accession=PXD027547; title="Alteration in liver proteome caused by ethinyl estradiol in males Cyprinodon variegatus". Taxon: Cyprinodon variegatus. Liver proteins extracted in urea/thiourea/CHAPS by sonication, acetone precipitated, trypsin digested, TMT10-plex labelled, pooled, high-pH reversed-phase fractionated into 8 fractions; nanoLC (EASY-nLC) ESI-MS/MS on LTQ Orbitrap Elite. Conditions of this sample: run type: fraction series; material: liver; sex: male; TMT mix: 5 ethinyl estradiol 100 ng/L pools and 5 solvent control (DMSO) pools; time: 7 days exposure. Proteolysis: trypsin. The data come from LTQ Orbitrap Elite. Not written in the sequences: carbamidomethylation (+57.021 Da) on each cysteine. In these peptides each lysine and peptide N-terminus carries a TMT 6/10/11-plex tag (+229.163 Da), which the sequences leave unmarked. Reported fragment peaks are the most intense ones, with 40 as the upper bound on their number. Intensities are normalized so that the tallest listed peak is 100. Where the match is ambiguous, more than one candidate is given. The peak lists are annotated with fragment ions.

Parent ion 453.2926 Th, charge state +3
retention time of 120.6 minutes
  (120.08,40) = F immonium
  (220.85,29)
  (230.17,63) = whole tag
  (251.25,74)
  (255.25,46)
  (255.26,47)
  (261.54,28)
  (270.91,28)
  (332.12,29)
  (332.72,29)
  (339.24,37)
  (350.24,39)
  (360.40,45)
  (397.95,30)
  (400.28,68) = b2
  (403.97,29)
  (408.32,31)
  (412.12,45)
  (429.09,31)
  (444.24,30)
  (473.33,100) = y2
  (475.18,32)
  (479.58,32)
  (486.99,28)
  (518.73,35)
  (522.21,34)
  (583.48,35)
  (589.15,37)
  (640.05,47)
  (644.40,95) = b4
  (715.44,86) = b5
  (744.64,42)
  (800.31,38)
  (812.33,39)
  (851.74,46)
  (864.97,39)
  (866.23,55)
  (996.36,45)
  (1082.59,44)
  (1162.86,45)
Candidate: GIPFAAVPK
Reliability: 95%
Modified residues: only the fixed ones; Chemical formula: C60[13C]8H110N12[15N]2O14; Mass error: +1.8 ppm; Backbone bonds with an ion: 4 of 8; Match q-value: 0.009; Residues the ladder does not order: G1-I2, P3-F4, A6-V7, P8-K9